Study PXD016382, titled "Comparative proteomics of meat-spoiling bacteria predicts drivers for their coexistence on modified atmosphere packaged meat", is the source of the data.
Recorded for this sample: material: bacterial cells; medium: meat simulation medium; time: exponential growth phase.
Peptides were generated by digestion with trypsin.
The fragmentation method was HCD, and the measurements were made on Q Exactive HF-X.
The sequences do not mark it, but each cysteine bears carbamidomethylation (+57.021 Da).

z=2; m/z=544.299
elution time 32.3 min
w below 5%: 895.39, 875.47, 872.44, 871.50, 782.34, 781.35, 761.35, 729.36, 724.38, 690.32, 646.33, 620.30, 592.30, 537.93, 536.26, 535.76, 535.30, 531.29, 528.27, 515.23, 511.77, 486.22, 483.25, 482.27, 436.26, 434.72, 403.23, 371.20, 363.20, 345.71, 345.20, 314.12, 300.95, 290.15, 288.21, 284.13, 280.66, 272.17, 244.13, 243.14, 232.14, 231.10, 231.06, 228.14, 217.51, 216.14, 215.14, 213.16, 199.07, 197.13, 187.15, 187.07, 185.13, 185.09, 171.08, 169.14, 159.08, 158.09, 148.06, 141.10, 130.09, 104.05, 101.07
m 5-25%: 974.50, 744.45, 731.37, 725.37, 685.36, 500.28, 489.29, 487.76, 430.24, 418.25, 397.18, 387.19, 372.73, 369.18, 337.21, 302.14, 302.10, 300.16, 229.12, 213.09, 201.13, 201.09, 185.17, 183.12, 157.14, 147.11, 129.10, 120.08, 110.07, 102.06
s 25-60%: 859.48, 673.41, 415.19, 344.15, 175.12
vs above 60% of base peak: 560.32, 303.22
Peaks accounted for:
  175.12 y1 +R
  303.22 y2 +K
  418.25 y3 +D
  489.29 y4 +A
  560.32 y5 +A
  280.66 y5(2+)
  673.41 y6 +I
  337.21 y6(2+)
  744.45 y7 +A
  372.73 y7(2+)
  859.48 y8 +D
  430.24 y8(2+)
  974.50 y9 +D
  487.76 y9(2+)
  229.12 b2 +LD
  344.15 b3 +D
  415.19 b4 +A
  528.27 b5 +I
  158.09 y1-17
  397.18 b4-18
  201.13 a2
  387.19 a4
  500.28 a5
  157.14 int AI-28
  159.08 int DA-28
  185.13 int AI
  187.07 int DA
  216.14 int DK-28
  231.06 int DD
  244.13 int DK
  300.16 int DAI
  302.10 int DDA
  371.20 int DAIA
Candidate: LDDAIAADKR - high
Formula: C45H78N14O17 | Calculated monoisotopic mass: 1086.5669 Da | Explained intensity: 72% | Cleavages seen: 9 of 9 | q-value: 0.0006 | Source protein: Trypsin-like peptidase domain-containing protein (RAK27_14345, A0AAW9KCJ5) | Position in protein: 60-69 | Organism: Carnobacterium maltaromaticum | Measured neutral mass: 1086.583 Da | Order not fixed by the main ion series: none